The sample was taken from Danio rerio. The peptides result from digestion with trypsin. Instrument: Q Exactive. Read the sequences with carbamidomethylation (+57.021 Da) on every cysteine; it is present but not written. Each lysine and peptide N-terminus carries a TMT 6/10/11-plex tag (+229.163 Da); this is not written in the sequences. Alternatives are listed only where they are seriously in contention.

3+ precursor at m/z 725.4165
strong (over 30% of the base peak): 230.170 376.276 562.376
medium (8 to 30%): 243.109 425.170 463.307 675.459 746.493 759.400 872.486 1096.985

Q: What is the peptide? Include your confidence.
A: WTNQLNSLNQAIVSK [probable]

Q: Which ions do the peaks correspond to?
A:
y3 562.376
cleaved tag 230.170
y1 376.276
y2 463.307
b4 759.400
b5 872.486
y4 675.459
y5 746.493
internal-NQ 243.109

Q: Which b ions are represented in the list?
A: b4 and b5.